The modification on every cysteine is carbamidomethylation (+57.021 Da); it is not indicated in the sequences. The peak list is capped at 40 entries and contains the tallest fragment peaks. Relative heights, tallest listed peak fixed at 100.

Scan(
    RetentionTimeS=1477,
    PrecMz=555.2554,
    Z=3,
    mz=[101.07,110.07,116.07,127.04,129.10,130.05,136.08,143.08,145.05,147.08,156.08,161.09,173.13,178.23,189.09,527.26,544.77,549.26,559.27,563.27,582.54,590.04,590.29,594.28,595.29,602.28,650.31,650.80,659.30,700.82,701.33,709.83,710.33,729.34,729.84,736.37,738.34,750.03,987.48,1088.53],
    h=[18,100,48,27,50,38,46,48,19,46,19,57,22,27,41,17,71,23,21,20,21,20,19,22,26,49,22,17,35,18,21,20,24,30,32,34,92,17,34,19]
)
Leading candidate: STGTNDTGGHGRQVGYG 90%
Chemical formula: C66H102N24O27; Error: +5.9 ppm; Intensity explained: 55%; Bond coverage: 7 of 16; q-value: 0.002
Peak labels: imm. Q = 101.07 | imm. H = 110.07 | imm. Y = 136.08 | a2 = 161.09 | b2 = 189.09 | y11++ = 544.77 | y12++ = 602.28 | y13-NH3++ = 650.80 | y13++ = 659.30 | y14-H2O++ = 700.82 | y14++ = 709.83 | y14++ isotope = 710.33 | y15-H2O++ = 729.34 | y15-H2O++ isotope = 729.84 | y7 = 736.37 | y15++ = 738.34 | y10 = 987.48 | y11 = 1088.53

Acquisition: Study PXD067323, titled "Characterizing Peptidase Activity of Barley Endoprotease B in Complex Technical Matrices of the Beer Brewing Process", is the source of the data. Species in the dataset: Hordeum vulgare subsp. vulgare and Komagataella phaffii. No digest: the peptides were measured without adding a protease. Fragmentation: HCD; instrument: Orbitrap Fusion Lumos.